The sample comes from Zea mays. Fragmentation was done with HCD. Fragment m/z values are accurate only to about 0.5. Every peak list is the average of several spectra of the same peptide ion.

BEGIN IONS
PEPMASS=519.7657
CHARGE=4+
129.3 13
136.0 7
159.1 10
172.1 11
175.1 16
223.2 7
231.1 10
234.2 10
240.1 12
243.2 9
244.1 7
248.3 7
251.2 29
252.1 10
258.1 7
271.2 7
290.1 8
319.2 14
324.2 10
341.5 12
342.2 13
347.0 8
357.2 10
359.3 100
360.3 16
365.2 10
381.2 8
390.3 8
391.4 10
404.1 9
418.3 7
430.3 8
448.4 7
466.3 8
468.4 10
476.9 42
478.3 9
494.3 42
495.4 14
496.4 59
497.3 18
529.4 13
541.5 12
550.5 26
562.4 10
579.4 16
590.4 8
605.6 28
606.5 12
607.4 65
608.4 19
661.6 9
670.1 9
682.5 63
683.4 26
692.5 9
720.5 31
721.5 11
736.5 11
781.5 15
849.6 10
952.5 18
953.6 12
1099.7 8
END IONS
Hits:
1. LHNELLEQFGNVWHPSR	very high, 99%
Intensity explained: 69% | Stretches of unproven order: L1-H2, P15-S16
Peaks accounted for: 159.1 -> immonium W, 175.1 -> y1, 223.2 -> a2, 251.2 -> b2, 359.3 -> y3, 360.3 -> y3 iso1, 365.2 -> b3, 391.4 -> y6 2+, 448.4 -> y7 2+, 466.3 -> a4, 476.9 -> y8 2+, 494.3 -> b4, 495.4 -> b4 iso1, 496.4 -> y4, 497.3 -> y4 iso1, 541.5 -> y9-H2O 2+, 550.5 -> y9 2+, 579.4 -> a5, 590.4 -> b5-NH3, 607.4 -> b5, 608.4 -> b5 iso1, 682.5 -> y5, 683.4 -> y5 iso1, 692.5 -> a6, 720.5 -> b6, 721.5 -> b6 iso1, 781.5 -> y6, 849.6 -> b7, 952.5 -> y8, 953.6 -> y8 iso1, 1099.7 -> y9